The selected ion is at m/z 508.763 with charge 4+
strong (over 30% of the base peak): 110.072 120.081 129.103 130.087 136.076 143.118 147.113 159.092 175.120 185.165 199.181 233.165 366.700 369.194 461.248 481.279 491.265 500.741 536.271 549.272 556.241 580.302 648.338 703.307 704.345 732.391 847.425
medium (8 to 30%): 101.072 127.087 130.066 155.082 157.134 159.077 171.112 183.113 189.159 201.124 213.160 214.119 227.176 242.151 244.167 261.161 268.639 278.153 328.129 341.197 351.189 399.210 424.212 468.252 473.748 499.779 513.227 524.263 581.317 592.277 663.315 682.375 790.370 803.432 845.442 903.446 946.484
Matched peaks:
| m/z | ion |
|---|---|
| 175.120 | y(1) |
| 399.210 | y(3) |
| 536.271 | y(4) |
| 268.639 | y(4)++ |
| 732.391 | y(6) |
| 366.700 | y(6)++ |
| 847.425 | y(7) |
| 424.212 | y(7)++ |
| 946.484 | y(8) |
| 473.748 | y(8)++ |
| 580.302 | y(11)++ |
| 903.446 | y(17)++ |
| 227.176 | b(2) |
| 199.181 | a(2) |
| 214.119 | GGV internal |
| 101.072 | Q immonium |
| 110.072 | H immonium |
Proposed peptides:
1) LLQAQM[Oxidation]ATGGVVDPVHSHR (highly likely, 90%)
Formula: C86H142N28O27S
Matched intensity: 28%
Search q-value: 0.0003
Protein match: Desmoplakin spectrin-like domain-containing protein (LOC107050955, A0A8V0Y0I0)
Stretches of unproven order: Q3-T8, G9-V11, P14-V15, S17-H18

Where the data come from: The sample: organism: Gallus gallus; fraction: high-pH fraction 7. Digestion: trypsin. The spectra come from Q Exactive, and fragmentation was by HCD.